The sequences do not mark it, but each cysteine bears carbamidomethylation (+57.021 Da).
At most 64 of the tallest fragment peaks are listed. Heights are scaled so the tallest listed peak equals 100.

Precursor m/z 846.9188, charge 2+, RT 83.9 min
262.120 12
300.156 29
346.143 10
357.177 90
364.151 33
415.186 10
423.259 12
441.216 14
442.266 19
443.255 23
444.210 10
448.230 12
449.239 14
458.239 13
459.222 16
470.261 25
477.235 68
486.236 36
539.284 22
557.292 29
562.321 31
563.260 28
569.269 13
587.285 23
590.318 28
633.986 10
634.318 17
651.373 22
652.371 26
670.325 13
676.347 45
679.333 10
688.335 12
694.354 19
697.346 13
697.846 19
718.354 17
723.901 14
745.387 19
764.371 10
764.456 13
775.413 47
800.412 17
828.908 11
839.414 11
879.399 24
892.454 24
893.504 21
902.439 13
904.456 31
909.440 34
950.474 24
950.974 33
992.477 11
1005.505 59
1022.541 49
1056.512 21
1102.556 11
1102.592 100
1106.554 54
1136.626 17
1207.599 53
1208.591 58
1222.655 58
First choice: DALWTTTEVLDCIR, 0.99
PTMs: only the fixed ones
Elemental formula: C73H117N19O25S
Precursor error: +2.5 ppm
Share of listed intensity explained: 30%
Bonds covered: 9 of 13
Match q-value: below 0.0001
Observed mass: 1691.823 Da
Stretches of unproven order: D1-L3, C12-R14
Peaks accounted for:
mz,ion
300.156,b3
448.230,y3
458.239,a4
486.236,b4
563.260,y4
569.269,b5-H2O
587.285,b5
670.325,b6-H2O
676.347,y5
688.335,b6
697.346,y11++
697.846,y11++ M+1
775.413,y6
904.456,y7
1005.505,y8
1106.554,y9
1207.599,y10

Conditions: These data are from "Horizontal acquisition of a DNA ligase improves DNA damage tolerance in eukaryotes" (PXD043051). Species sampled: Adineta vaga. The sample: material: whole animal soluble protein extract. The digesting enzyme was trypsin. The measurements were made on timsTOF Pro.